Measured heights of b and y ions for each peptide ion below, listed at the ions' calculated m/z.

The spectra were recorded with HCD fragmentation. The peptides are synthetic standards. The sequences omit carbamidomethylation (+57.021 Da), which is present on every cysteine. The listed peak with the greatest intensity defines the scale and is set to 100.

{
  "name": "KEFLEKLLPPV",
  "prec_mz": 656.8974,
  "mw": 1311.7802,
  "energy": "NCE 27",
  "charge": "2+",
  "ms2": [[215.139,21,"y2"],[258.145,2,"b2"],[312.192,100,"y3"],[405.213,2,"b3"],[425.276,2,"y4"],[518.297,3,"b4"],[549.832,11,"b9^2+"],[598.358,5,"b10^2+"],[647.340,4,"b5"],[666.455,2,"y6"],[775.435,3,"b6"],[795.497,3,"y7"],[888.519,9,"b7"],[908.582,2,"y8"],[1001.603,65,"b8"],[1055.650,5,"y9"],[1098.656,8,"b9"],[1184.693,3,"y10"]]
}

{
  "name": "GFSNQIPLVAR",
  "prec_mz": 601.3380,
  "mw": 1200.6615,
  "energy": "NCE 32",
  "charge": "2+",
  "ms2": [[175.119,5,"y1"],[205.097,7,"b2"],[246.156,8,"y2"],[278.184,2,"y5^2+"],[292.129,3,"b3"],[345.224,3,"y3"],[406.172,3,"b4"],[458.309,2,"y4"],[534.231,4,"b5"],[555.361,100,"y5"],[647.315,2,"b6"],[668.445,24,"y6"],[796.504,9,"y7"],[910.547,6,"y8"],[997.579,7,"y9"]]
}

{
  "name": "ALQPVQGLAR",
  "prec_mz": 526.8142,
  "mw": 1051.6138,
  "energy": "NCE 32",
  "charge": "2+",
  "ms2": [[175.119,3,"y1"],[185.128,13,"b2"],[246.156,2,"y2"],[313.187,6,"b3"],[370.724,7,"y7^2+"],[416.262,10,"y4"],[544.320,10,"y5"],[643.389,5,"y6"],[740.441,100,"y7"],[868.500,8,"y8"]]
}

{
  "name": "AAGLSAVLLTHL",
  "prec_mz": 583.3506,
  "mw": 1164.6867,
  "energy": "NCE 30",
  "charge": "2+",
  "ms2": [[143.081,22,"b2"],[200.103,62,"b3"],[269.161,41,"y2"],[313.187,15,"b4"],[370.208,33,"y3"],[400.219,9,"b5"],[471.256,5,"b6"],[483.293,25,"y4"],[570.325,4,"b7"],[596.377,41,"y5"],[695.445,32,"y6"],[766.482,35,"y7"],[853.514,100,"y8"],[966.598,4,"y9"],[1023.620,23,"y10"]]
}

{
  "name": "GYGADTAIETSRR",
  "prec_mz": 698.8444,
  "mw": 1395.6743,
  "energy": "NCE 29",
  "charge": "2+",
  "ms2": [[175.119,14,"y1"],[221.092,5,"b2"],[278.114,9,"b3"],[349.151,3,"b4"],[416.735,3,"y7^2+"],[418.252,1,"y3"],[464.178,3,"b5"],[467.259,100,"y8^2+"],[519.300,11,"y4"],[524.773,6,"y9^2+"],[560.291,3,"y10^2+"],[565.225,2,"b6"],[588.802,13,"y11^2+"],[636.262,4,"b7"],[648.342,4,"y5"],[670.334,5,"y12^2+"],[749.346,2,"b8"],[761.426,4,"y6"],[832.464,3,"y7"],[878.389,2,"b9"],[933.511,2,"y8"],[1048.538,2,"y9"],[1176.597,2,"y11"],[1222.570,5,"b12"]]
}

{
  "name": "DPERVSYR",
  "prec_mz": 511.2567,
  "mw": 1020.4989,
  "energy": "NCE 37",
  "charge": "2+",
  "ms2": [[175.119,5,"y1"],[340.696,7,"y5^2+"],[405.217,1,"y6^2+"],[425.214,3,"y3"],[453.743,100,"y7^2+"],[524.283,4,"y4"]]
}

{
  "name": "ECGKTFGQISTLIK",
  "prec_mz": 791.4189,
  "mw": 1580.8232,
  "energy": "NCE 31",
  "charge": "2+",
  "ms2": [[147.113,85,"y1"],[260.197,65,"y2"],[290.081,26,"b2"],[373.281,18,"y3"],[474.329,18,"y4"],[475.197,12,"b4"],[511.242,9,"b9^2+"],[554.758,9,"b10^2+"],[561.361,29,"y5"],[576.245,15,"b5"],[646.882,32,"y12^2+"],[674.445,21,"y6"],[726.898,32,"y13^2+"],[802.503,9,"y7"],[859.525,59,"y8"],[908.393,12,"b8"],[1006.593,53,"y9"],[1107.641,100,"y10"],[1292.757,18,"y12"],[1322.641,15,"b12"],[1435.725,18,"b13"]]
}

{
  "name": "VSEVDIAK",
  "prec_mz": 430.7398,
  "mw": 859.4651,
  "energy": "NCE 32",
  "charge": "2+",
  "ms2": [[147.113,11,"y1"],[187.108,14,"b2"],[218.150,28,"y2"],[316.150,7,"b3"],[331.234,19,"y3"],[381.206,2,"y7^2+"],[446.261,22,"y4"],[545.329,27,"y5"],[674.372,33,"y6"],[761.404,100,"y7"]]
}

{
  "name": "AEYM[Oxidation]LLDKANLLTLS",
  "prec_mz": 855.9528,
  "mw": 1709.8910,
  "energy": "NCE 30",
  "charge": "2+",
  "ms2": [[201.087,31,"b2"],[219.134,46,"y2"],[320.182,17,"y3"],[364.150,41,"b3"],[433.266,7,"y4"],[490.742,8,"b8^2+"],[511.186,55,"b4"],[526.260,15,"b9^2+"],[583.282,100,"b10^2+"],[624.270,52,"b5"],[639.824,86,"b11^2+"],[696.366,6,"b12^2+"],[737.354,34,"b6"],[746.889,33,"b13^2+"],[852.381,22,"b7"],[859.525,6,"y8"],[974.552,10,"y9"],[980.476,9,"b8"],[1051.513,24,"b9"],[1087.636,8,"y10"],[1165.556,77,"b10"],[1200.720,6,"y11"],[1278.640,53,"b11"],[1347.755,3,"y12"],[1391.724,12,"b12"],[1492.772,5,"b13"]]
}

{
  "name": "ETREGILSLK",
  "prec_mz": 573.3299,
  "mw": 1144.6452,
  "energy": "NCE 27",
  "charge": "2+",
  "ms2": [[147.113,47,"y1"],[260.197,26,"y2"],[347.229,25,"y3"],[387.199,4,"b3"],[400.219,2,"b7^2+"],[443.735,8,"b8^2+"],[460.313,9,"y4"],[500.277,3,"b9^2+"],[508.809,100,"y9^2+"],[516.241,4,"b4"],[630.419,4,"y6"],[686.347,11,"b6"],[759.461,3,"y7"],[799.431,20,"b7"],[886.463,39,"b8"],[999.547,47,"b9"]]
}

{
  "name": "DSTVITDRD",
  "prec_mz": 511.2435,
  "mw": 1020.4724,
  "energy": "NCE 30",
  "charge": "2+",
  "ms2": [[203.066,5,"b2"],[290.146,7,"y2"],[304.114,10,"b3"],[310.156,2,"y5^2+"],[359.690,2,"y6^2+"],[403.182,6,"b4"],[405.173,7,"y3"],[506.221,43,"y4"],[619.305,100,"y5"],[718.373,32,"y6"],[819.421,11,"y7"]]
}

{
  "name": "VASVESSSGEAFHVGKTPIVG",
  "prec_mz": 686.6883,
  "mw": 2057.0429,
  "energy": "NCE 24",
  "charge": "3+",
  "ms2": [[171.113,37,"b2"],[175.108,4,"y2"],[258.145,20,"b3"],[357.213,8,"b4"],[385.245,12,"y4"],[454.272,2,"y9^2+"],[486.256,6,"b5"],[563.324,4,"y11^2+"],[656.356,14,"y13^2+"],[671.409,12,"y7"],[699.872,27,"y14^2+"],[743.388,22,"y15^2+"],[770.477,4,"y8"],[786.904,69,"y16^2+"],[851.426,100,"y17^2+"],[900.960,22,"y18^2+"],[944.476,73,"y19^2+"],[979.995,16,"y20^2+"],[1004.453,4,"b11"]]
}

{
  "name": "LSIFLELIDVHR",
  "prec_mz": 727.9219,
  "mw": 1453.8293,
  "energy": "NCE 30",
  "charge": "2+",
  "ms2": [[175.119,18,"y1"],[201.123,22,"b2"],[312.178,17,"y2"],[314.207,16,"b3"],[411.246,26,"y3"],[461.276,19,"b4"],[497.788,6,"y8^2+"],[526.273,36,"y4"],[571.322,18,"y9^2+"],[574.360,3,"b5"],[627.864,9,"y10^2+"],[639.357,50,"y5"],[671.380,5,"y11^2+"],[703.403,6,"b6"],[752.441,59,"y6"],[816.487,3,"b7"],[881.484,100,"y7"],[994.568,76,"y8"],[1141.636,60,"y9"],[1143.666,10,"b10"],[1254.720,6,"y10"],[1341.753,2,"y11"]]
}

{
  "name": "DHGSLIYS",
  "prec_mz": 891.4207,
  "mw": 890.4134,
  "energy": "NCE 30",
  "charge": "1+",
  "ms2": [[253.093,51,"b2"],[269.113,4,"y2"],[310.115,30,"b3"],[382.197,2,"y3"],[397.147,58,"b4"],[510.231,99,"b5"],[623.315,100,"b6"],[776.394,4,"y7"],[786.378,28,"b7"]]
}